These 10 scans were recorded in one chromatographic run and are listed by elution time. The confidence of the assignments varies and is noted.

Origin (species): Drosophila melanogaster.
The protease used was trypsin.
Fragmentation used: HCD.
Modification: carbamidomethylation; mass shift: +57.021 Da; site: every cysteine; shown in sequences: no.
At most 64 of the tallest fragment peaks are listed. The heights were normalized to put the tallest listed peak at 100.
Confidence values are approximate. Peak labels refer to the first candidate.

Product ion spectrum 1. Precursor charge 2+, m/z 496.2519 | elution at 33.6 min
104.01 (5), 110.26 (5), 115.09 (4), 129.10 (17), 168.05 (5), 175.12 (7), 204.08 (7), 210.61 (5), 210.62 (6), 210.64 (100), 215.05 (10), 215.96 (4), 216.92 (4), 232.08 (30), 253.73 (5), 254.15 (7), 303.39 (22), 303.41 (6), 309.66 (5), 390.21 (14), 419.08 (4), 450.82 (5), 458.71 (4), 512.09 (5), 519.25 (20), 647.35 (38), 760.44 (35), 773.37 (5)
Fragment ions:
175.12 y1
390.21 y3
519.25 y4
647.35 y5
760.44 y6
232.08 b2
204.08 a2
Matches:
1) ACIKESQR: very likely, 85%
Cleavages seen: 5 of 7

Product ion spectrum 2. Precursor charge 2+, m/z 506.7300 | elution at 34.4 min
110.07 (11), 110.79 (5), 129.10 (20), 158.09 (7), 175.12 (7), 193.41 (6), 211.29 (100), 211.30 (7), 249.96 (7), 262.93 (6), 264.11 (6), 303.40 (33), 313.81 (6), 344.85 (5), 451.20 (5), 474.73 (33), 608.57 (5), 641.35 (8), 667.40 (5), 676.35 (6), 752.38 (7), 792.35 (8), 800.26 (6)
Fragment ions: no ion series assigned
Matches: no peptide assigned

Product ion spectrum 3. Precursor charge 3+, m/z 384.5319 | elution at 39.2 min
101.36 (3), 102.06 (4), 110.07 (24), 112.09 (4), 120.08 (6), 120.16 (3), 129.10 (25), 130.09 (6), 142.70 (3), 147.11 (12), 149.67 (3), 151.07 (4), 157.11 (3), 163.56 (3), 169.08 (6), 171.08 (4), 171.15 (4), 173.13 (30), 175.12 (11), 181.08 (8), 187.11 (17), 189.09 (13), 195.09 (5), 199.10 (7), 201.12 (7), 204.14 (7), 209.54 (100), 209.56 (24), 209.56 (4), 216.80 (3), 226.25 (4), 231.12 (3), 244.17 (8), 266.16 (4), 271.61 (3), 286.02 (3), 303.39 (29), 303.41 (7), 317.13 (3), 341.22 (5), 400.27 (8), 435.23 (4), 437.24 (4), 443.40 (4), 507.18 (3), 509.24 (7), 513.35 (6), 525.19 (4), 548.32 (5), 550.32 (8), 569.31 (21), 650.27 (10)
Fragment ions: no ion series assigned
Matches: unassigned

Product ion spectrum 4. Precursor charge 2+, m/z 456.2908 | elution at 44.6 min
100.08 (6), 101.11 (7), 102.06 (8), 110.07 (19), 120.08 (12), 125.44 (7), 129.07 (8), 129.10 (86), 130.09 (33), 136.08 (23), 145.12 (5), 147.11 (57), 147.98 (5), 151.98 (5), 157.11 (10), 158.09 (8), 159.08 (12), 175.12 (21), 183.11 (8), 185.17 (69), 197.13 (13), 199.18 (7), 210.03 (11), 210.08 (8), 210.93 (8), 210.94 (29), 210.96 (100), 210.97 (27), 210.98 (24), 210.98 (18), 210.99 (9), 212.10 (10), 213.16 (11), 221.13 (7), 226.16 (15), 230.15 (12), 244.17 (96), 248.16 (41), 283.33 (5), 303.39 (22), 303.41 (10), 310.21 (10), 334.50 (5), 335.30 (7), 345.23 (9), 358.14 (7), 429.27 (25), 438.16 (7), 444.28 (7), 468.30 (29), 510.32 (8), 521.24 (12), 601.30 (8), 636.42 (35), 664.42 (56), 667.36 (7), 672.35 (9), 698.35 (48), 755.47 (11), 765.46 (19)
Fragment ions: no ion series assigned
Matches: unassigned

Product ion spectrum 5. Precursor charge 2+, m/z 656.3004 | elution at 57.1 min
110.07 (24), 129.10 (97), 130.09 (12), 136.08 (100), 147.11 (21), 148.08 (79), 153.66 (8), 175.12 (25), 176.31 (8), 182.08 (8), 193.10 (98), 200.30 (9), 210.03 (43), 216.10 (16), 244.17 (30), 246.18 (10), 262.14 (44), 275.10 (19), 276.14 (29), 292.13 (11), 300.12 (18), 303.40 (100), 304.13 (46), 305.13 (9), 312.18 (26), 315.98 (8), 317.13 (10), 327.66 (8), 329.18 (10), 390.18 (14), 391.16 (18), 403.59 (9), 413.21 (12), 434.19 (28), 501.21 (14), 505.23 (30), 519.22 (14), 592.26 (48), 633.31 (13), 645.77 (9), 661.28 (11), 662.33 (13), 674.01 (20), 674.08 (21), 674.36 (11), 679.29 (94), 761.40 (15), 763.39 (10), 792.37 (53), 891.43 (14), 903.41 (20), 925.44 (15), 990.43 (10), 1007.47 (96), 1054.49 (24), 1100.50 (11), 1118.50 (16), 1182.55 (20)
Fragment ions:
175.12 y1
505.23 y4
592.26 y5
679.29 y6
792.37 y7
304.13 b3
391.16 b4
661.28 y6-H2O
903.41 y8-H2O
990.43 b10-H2O
276.14 a3
Matches:
1) MATSEISSSNER: very likely, 95%
Cleavages seen: 7 of 11

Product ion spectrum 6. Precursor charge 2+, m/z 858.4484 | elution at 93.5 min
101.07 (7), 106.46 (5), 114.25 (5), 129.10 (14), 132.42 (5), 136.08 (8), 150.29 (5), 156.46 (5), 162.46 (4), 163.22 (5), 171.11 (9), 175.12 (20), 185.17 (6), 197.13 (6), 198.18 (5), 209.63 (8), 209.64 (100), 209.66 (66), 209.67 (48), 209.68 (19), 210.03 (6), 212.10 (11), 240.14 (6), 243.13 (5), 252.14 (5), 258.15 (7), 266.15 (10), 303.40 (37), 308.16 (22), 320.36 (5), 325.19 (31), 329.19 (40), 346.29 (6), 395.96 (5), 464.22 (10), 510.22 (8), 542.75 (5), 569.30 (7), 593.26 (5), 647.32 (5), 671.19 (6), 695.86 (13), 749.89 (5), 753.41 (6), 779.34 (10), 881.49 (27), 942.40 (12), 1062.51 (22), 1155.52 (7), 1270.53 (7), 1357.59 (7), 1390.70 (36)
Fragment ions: no ion series assigned
Matches: no confident match

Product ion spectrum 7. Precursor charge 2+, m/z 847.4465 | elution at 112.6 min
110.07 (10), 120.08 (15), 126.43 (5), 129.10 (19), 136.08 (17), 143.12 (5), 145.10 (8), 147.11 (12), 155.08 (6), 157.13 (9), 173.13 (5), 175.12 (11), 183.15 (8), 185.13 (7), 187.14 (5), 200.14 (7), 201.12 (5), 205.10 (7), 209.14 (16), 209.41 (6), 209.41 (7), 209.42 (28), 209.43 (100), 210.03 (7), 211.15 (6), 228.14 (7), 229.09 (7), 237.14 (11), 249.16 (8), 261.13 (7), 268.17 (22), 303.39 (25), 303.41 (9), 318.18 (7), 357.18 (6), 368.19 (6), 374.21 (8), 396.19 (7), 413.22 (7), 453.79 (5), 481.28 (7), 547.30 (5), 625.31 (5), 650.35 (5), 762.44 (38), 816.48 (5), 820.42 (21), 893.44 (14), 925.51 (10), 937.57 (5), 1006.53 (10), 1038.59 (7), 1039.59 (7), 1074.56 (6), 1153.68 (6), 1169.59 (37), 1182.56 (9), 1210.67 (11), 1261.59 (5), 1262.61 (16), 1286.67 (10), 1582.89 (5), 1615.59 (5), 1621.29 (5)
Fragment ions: no ion series assigned
Matches: not identified

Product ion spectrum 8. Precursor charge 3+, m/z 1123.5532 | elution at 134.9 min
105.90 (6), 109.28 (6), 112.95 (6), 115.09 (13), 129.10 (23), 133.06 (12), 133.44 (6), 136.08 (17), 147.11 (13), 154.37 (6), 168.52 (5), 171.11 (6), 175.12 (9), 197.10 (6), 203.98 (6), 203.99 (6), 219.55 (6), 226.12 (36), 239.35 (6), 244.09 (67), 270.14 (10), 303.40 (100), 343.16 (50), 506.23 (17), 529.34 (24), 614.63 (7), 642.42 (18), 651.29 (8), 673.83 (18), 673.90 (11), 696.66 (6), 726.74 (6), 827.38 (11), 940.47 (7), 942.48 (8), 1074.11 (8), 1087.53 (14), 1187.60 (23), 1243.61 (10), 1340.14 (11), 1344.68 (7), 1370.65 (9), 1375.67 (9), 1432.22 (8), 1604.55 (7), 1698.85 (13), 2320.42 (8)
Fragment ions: no ion series assigned
Matches: no confident match

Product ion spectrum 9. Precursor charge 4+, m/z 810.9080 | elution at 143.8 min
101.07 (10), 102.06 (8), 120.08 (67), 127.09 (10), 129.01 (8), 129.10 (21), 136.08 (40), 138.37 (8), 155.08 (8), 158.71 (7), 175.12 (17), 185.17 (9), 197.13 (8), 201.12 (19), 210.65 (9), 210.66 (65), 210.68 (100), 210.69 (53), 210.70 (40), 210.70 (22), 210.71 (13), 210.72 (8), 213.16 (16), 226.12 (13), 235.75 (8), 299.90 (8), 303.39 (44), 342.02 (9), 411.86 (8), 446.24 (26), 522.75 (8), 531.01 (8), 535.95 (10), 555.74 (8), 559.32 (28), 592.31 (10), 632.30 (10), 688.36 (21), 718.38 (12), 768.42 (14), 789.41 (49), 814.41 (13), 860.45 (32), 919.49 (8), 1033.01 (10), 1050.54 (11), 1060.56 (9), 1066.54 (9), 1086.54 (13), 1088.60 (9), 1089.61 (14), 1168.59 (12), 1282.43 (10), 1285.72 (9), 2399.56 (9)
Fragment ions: no ion series assigned
Matches: unassigned

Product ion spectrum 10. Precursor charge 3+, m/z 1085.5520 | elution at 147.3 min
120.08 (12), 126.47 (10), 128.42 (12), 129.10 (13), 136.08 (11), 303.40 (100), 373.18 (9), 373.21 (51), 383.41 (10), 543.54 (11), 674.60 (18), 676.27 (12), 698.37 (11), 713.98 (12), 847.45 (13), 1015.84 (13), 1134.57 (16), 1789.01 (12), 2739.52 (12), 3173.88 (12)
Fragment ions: no ion series assigned
Matches: no confident match